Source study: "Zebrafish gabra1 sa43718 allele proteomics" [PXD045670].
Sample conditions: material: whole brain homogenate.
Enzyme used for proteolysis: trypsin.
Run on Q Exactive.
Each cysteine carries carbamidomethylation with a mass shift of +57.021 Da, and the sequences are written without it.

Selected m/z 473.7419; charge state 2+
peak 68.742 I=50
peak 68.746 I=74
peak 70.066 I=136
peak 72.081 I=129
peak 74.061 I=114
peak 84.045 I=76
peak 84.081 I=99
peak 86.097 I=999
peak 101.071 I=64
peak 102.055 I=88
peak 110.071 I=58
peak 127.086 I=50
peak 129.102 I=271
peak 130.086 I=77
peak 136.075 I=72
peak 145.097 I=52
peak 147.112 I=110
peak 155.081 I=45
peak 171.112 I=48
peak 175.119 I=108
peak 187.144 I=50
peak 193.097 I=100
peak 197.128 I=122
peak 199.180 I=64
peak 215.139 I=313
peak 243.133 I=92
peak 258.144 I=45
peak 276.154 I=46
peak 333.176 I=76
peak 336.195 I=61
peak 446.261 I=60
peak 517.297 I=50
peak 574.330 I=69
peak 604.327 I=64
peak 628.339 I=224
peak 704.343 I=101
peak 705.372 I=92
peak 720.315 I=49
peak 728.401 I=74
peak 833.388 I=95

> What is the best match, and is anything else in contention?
{"IEEELGEK": "99%"}

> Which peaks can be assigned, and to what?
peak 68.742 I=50 ?
peak 68.746 I=74 ?
peak 70.066 I=136 ?
peak 72.081 I=129 ?
peak 74.061 I=114 ?
peak 84.045 I=76 imm(E-H2O)
peak 84.081 I=99 imm(K-NH3)
peak 86.097 I=999 imm(L/I)
peak 101.071 I=64 ?
peak 102.055 I=88 imm(E)
peak 110.071 I=58 ?
peak 127.086 I=50 ?
peak 129.102 I=271 y1-H2O
peak 130.086 I=77 y1-NH3
peak 136.075 I=72 ?
peak 145.097 I=52 ?
peak 147.112 I=110 y1
peak 155.081 I=45 ?
peak 171.112 I=48 int(LG)
peak 175.119 I=108 ?
peak 187.144 I=50 ?
peak 193.097 I=100 ?
peak 197.128 I=122 ?
peak 199.180 I=64 ?
peak 215.139 I=313 a2
peak 243.133 I=92 b2
peak 258.144 I=45 y2-H2O
peak 276.154 I=46 y2
peak 333.176 I=76 y3
peak 336.195 I=61 ?
peak 446.261 I=60 y4
peak 517.297 I=50 ?
peak 574.330 I=69 ?
peak 604.327 I=64 ?
peak 628.339 I=224 ?
peak 704.343 I=101 y6
peak 705.372 I=92 ?
peak 720.315 I=49 ?
peak 728.401 I=74 ?
peak 833.388 I=95 y7

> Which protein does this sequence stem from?
phosphopyruvate hydratase (eno1b, Q6PC89), residues 413 to 420.

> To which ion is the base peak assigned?
m/z 86.097: imm(L/I), the immonium ion of leucine or isoleucine.

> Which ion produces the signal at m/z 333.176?
The ion observed at m/z 333.176 is y3. It represents the last 3 residues (GEK), charge 1+.

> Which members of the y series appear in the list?
y1, y2, y3, y4, y6 and y7.